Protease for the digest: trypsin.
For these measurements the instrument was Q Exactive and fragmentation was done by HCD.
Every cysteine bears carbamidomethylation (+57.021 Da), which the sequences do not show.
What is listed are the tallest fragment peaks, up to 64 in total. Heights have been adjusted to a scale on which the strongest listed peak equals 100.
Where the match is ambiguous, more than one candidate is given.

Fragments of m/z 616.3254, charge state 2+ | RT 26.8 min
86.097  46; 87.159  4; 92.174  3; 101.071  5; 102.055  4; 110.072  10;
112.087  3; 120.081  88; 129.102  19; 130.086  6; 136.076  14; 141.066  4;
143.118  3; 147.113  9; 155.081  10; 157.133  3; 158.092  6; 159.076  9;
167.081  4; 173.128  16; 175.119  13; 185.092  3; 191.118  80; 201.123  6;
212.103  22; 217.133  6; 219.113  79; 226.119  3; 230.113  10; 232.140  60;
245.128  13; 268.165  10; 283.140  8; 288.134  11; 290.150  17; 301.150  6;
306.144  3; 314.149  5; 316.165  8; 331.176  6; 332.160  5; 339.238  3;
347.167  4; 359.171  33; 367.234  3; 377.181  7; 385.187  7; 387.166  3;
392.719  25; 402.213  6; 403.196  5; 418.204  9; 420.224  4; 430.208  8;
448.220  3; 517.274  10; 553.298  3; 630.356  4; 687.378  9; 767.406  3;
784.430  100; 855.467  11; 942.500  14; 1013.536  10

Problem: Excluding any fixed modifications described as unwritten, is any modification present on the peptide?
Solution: Negative.

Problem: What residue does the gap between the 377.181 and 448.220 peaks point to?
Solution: Difference 71.039, in line with alanine (A) (residue mass 71.037).

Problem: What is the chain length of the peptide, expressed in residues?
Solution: The peptide is 13 residues long.

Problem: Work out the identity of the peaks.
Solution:
86.097	imm L/I
112.087	imm R-NH3
120.081	imm F
141.066	internal-AS-H2O
155.081	internal-PG
158.092	y1-NH3
159.076	internal-AS
175.119	y1
191.118	a2
212.103	internal-ASA-H2O
219.113	b2
226.119	internal-APG
230.113	internal-ASA
232.140	y2
268.165	internal-PGL
288.134	internal-FAS-H2O
290.150	b3
306.144	internal-FAS
347.167	y3
359.171	b4-H2O
367.234	internal-PGLV
377.181	b4
392.719	y8++
418.204	y4
420.224	a5
430.208	b5-H2O
448.220	b5
517.274	y5
553.298	internal-PGLVAD
630.356	y6
687.378	y7
767.406	y8-NH3
784.430	y8
855.467	y9
942.500	y10
1013.536	y11

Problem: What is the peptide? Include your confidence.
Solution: AFASAPGLVADGR
Estimated probability: 0.99

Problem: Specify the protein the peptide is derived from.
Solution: Cytidylate kinase (cmk, B6EIX9), residues 119 to 131.

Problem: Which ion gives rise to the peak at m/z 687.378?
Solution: Peak m/z 687.378 -> y7: the last 7 residues (GLVADGR), charge 1+.

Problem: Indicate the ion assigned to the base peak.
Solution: Assignment for m/z 784.430: y8, i.e. the last 8 residues (PGLVADGR), charge 1+.